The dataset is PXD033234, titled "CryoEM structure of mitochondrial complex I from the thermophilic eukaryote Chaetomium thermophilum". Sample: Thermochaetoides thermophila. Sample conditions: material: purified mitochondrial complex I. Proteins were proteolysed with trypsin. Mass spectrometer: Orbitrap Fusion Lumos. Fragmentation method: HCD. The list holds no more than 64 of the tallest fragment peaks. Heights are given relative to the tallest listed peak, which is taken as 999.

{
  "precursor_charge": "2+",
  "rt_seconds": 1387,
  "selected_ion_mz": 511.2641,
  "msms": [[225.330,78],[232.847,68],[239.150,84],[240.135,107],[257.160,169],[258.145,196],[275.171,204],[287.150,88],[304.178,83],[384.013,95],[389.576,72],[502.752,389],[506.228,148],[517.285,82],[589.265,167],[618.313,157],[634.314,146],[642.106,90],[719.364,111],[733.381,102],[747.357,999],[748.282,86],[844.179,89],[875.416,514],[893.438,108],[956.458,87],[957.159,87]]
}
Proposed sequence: FRQWEQK, probability 90%
Elemental formula: C47H68N14O12; Theoretical neutral mass: 1020.5141 Da; Precursor error: -0.5 ppm; Explained intensity: 63%; From protein: Putative GTP binding protein (CTHT_0061230, G0SF92); Stretches of unproven order: F1-R2, Q3-W4
Matched peaks: {"747.36": "b5", "875.42": "b6", "502.75": "parent-NH3 2+", "275.17": "y2", "258.15": "y2-NH3", "257.16": "y2-H2O", "618.31": "b4", "719.36": "a5", "287.15": "b2-NH3", "304.18": "b2"}